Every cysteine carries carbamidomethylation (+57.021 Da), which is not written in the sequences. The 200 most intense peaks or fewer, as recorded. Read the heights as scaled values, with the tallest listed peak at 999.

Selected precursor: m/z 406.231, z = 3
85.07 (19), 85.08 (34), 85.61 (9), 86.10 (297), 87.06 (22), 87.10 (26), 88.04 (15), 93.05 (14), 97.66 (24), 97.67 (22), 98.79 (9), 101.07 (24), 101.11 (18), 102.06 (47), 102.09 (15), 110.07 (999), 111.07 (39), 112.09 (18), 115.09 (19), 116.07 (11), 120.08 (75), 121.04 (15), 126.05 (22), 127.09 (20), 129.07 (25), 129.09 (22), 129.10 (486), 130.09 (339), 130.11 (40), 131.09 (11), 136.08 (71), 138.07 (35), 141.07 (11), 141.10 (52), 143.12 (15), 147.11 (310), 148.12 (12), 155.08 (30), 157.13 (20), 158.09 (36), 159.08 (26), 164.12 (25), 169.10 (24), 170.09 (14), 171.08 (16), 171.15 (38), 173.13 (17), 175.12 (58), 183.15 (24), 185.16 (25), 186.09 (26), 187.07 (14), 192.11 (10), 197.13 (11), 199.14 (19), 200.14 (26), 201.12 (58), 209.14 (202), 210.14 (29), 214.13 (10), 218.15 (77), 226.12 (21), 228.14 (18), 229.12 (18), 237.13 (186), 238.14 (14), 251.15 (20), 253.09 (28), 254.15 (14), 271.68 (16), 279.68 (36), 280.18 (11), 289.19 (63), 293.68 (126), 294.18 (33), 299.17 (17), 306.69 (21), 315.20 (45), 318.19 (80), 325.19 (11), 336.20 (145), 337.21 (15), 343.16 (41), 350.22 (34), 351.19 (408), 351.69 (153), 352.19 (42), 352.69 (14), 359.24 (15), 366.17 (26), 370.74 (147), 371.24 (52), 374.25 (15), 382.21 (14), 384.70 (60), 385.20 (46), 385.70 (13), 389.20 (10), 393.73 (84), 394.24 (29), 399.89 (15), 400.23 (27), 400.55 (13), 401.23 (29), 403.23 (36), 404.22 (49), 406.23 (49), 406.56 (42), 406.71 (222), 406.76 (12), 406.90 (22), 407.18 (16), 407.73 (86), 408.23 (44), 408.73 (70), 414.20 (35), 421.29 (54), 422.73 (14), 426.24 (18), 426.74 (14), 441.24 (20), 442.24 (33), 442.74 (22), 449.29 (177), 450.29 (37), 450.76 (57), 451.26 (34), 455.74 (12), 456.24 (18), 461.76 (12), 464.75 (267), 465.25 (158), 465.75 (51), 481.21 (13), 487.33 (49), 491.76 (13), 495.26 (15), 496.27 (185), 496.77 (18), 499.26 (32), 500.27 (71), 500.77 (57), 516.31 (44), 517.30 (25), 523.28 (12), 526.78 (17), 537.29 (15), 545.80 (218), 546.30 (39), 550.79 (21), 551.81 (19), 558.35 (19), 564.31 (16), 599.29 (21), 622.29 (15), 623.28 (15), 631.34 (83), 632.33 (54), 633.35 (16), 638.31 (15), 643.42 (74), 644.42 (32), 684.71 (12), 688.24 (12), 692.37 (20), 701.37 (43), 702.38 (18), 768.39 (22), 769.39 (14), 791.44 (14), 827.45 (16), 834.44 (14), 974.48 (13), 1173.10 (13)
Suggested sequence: HVVLHDINAAK
Confidence in the match: 99%
Runners-up: none in contention
Modifications: none; Theoretical neutral mass: 1215.6724 Da; Explained intensity: 63%; Backbone bonds with an ion: 9 of 10
Ion assignments: 86.10 -> immonium L/I, 87.06 -> immonium N, 87.10 -> immonium L/I iso1, 88.04 -> immonium D, 101.11 -> immonium K, 110.07 -> immonium H, 111.07 -> immonium H iso1, 129.10 -> y(1)-H2O, 130.09 -> y(1)-NH3, 130.11 -> y(1)-H2O iso1, 131.09 -> y(1)-NH3 iso1, 147.11 -> y(1), 148.12 -> y(1) iso1, 158.09 -> int NA-CO, 171.15 -> int VV-CO, 186.09 -> int NA, 199.14 -> int VV, 200.14 -> y(2)-H2O, 201.12 -> y(2)-NH3, 209.14 -> a(2), 210.14 -> a(2) iso1, 218.15 -> y(2), 228.14 -> int IN, 229.12 -> int DI, 237.13 -> b(2), 238.14 -> b(2) iso1, 251.15 -> int LH, 253.09 -> int HD, 289.19 -> y(3), 293.68 -> b(5)++, 294.18 -> b(5)++ iso1, 299.17 -> int INA, 318.19 -> b(3)-H2O, 336.20 -> b(3), 337.21 -> b(3) iso1, 343.16 -> int DIN, 350.22 -> int VLH, 351.19 -> b(6)++, 351.69 -> b(6)++ iso1, 352.19 -> b(6)++ iso2, 352.69 -> b(6)++ iso3, 366.17 -> int LHD, 384.70 -> y(7)++, 400.23 -> p-H2O+++, 400.55 -> p-NH3+++, 403.23 -> y(4), 414.20 -> int DINA, 421.29 -> a(4), 441.24 -> y(8)++, 449.29 -> b(4), 450.29 -> b(4) iso1, 455.74 -> b(8)-H2O++, 456.24 -> b(8)-NH3++, 464.75 -> b(8)++, 465.25 -> b(8)++ iso1, 465.75 -> b(8)++ iso2, 491.76 -> b(9)-NH3++, 500.27 -> b(9)++, 500.77 -> b(9)++ iso1, 516.31 -> y(5), 526.78 -> b(10)-H2O++, 631.34 -> y(6), 701.37 -> b(6), 702.38 -> b(6) iso1, 768.39 -> y(7)

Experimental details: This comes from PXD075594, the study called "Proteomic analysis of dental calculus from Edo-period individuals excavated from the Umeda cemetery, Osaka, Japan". Palaeoproteomic analysis of dental calculus from premodern commoners buried in an urban cemetery, used to identify dietary proteins and assess the accessibility of food items. Calculus from each individual was extracted separately, and EDTA and pellet fractions were analysed by LC-MS/MS alongside bone collagen stable isotope analysis. Sample conditions: organism: Homo sapiens; material: dental calculus (archaeological). Digestion was done with trypsin. Fragmentation by HCD; spectra measured on Q Exactive Plus.